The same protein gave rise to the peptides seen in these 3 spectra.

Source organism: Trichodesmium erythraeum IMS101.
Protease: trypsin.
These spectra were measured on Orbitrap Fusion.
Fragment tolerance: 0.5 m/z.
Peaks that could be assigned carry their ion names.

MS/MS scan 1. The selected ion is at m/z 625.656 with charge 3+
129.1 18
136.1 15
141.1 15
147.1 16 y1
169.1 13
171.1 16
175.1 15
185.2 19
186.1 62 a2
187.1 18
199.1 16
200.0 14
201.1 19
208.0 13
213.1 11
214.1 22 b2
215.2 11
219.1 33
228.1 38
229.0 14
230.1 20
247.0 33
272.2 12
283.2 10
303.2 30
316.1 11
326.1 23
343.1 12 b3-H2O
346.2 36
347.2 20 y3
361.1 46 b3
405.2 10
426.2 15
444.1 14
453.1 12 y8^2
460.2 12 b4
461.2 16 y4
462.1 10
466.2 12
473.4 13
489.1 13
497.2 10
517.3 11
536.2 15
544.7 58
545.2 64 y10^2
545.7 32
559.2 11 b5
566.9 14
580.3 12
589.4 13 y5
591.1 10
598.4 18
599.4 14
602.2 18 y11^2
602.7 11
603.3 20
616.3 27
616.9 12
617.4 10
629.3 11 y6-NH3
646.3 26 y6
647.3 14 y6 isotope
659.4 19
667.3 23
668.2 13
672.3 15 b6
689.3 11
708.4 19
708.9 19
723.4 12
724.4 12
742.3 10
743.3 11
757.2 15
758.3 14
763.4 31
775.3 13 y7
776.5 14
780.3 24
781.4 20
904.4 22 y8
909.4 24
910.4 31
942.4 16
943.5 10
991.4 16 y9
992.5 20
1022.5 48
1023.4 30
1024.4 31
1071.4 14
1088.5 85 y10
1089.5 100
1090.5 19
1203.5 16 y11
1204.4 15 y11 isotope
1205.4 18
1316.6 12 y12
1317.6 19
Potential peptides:
#1 NVM[Oxidation]VVLDPSEEGKNSLK: 0.99

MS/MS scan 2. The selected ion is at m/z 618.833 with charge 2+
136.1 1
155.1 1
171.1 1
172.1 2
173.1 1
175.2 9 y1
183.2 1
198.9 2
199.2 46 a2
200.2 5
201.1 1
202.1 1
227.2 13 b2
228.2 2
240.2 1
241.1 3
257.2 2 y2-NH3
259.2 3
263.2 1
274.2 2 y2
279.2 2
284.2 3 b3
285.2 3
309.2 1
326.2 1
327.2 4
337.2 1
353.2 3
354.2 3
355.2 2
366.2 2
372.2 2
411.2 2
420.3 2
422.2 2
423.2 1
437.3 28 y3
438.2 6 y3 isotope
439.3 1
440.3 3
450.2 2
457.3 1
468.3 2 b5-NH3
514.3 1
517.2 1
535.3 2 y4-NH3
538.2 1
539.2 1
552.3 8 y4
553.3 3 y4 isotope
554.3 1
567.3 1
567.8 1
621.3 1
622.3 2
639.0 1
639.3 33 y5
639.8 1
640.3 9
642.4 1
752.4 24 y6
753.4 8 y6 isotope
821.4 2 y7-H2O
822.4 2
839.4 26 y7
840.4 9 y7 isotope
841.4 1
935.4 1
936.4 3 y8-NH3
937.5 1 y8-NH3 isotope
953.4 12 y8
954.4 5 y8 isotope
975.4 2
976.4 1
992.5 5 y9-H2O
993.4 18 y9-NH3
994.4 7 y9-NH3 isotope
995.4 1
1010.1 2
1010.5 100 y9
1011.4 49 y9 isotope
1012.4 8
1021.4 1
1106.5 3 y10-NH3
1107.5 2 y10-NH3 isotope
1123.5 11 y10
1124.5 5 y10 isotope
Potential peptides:
#1 LLGNSLSDYVR: 0.99

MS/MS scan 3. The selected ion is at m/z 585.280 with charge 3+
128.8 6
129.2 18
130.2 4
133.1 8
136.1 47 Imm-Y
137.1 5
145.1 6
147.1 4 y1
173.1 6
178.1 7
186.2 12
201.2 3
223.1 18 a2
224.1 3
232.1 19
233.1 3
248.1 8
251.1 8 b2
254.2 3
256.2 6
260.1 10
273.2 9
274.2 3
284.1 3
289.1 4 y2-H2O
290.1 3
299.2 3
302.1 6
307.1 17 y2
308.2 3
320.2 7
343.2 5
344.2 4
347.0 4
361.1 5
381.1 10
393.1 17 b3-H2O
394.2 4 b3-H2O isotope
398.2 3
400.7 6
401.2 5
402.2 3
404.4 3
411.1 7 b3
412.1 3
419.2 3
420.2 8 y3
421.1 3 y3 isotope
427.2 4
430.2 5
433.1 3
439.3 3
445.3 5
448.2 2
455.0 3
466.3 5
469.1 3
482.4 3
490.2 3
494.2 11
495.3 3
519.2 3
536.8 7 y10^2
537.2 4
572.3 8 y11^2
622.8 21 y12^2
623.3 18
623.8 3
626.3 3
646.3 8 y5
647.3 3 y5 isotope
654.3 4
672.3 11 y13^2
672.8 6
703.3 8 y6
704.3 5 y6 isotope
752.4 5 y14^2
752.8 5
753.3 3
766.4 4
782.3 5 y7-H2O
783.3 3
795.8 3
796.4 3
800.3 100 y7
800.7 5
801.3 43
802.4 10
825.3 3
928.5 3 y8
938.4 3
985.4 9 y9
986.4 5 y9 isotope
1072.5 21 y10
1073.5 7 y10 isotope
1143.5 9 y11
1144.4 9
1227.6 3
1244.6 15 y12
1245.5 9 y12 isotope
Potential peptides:
#1 YSC[Carbamidomethyl]VTASGKPGPEIC[Carbamidomethyl]K: 0.99

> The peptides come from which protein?
UspA (Tery_4503, Q10W85).

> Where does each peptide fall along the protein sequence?
NVMVVLDPSEEGKNSLK (142-158), YSCVTASGKPGPEICK (213-228), LLGNSLSDYVR (259-269).

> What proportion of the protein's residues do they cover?
16% coverage, from 44 of 280 residues.